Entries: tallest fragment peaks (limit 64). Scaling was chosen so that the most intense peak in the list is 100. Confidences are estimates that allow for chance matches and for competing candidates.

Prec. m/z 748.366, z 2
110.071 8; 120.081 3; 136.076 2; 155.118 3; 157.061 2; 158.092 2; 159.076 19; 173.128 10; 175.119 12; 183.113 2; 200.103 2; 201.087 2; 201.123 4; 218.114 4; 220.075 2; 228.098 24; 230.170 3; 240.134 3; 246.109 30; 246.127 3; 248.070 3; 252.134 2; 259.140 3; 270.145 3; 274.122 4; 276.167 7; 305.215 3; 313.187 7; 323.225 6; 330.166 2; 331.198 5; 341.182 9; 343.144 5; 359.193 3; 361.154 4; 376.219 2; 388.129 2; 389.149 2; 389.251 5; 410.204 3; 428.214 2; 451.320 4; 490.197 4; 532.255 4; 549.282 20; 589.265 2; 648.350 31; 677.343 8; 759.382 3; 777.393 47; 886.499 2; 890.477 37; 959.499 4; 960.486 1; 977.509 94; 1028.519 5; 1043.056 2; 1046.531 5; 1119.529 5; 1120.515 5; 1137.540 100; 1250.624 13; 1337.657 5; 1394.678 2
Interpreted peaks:
mz,ion
175.119,y1+
276.167,y2+
389.251,y3+
549.282,y4+
648.350,y5+
777.393,y6+
890.477,y7+
977.509,y8+
1137.540,y9+
1250.624,y10+
1337.657,y11+
1394.678,y12+
159.076,b2+
246.109,b3+
359.193,b4+
158.092,y1-NH3+
259.140,y2-NH3+
532.255,y4-NH3+
759.382,y6-H2O+
959.499,y8-H2O+
960.486,y8-NH3+
1119.529,y9-H2O+
1120.515,y9-NH3+
228.098,b3-H2O+
341.182,b4-H2O+
218.114,a3+
331.198,a4+
173.128,int SL-CO
183.113,int SL-H2O
201.123,int SL
220.075,int C[Carbamidomethyl]S-CO
246.127,int LC[Carbamidomethyl]-CO
248.070,int C[Carbamidomethyl]S
274.122,int LC[Carbamidomethyl]
330.166,int SLE
343.144,int SLC[Carbamidomethyl]-H2O
361.154,int SLC[Carbamidomethyl]
389.149,int EVC[Carbamidomethyl]
490.197,int C[Carbamidomethyl]SLE
Potential peptides:
* TGSLC[Carbamidomethyl]SLEVC[Carbamidomethyl]ITR, probability 99%
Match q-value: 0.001; Observed mass: 1494.717 Da; Residues the ladder does not order: none

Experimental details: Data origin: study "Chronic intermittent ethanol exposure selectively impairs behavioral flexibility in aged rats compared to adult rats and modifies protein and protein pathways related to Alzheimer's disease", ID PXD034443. The sample is from Rattus norvegicus. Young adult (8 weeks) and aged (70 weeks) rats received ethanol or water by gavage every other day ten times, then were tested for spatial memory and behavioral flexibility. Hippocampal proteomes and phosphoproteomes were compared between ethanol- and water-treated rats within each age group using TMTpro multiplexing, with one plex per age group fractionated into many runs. Recorded for this sample: material: hippocampus; time: young adult (8 weeks old at start); tmt mix: ethanol gavage and water gavage rats; fraction: 13. Digestion: trypsin. Acquisition was done on Q Exactive HF.